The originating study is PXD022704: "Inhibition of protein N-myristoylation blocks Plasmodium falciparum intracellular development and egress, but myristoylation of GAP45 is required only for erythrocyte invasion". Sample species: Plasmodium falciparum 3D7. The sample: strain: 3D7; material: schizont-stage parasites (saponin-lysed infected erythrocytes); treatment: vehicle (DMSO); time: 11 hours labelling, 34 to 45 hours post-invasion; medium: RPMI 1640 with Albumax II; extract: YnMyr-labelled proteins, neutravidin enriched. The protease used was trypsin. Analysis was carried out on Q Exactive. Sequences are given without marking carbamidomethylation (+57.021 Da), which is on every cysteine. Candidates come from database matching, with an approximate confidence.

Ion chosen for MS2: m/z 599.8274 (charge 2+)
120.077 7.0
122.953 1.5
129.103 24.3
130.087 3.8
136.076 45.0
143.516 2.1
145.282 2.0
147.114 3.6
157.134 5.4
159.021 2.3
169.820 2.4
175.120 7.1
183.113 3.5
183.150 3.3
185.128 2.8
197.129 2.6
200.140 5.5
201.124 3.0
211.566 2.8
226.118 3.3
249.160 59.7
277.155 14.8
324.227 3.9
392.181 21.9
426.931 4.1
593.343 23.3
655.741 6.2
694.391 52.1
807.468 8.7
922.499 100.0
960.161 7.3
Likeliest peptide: YLDITGFLTR (0.99)
Modified residues: none
Formula: C56H87N13O16
Monoisotopic mass: 1197.6394 Da
Mass error: +0.7 ppm
Backbone bonds with an ion: 5 of 9
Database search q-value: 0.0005
From protein: Cytochrome c oxidase subunit ApiCOX25, putative (PF3D7_1465000, Q8IKI8)
Observed mass: 1197.640 Da
Fragment assignments: 136.076 [imm. Y], 175.120 [y1+], 249.160 [a2+], 277.155 [b2+], 392.181 [b3+], 593.343 [y5+], 694.391 [y6+], 807.468 [y7+], 922.499 [y8+]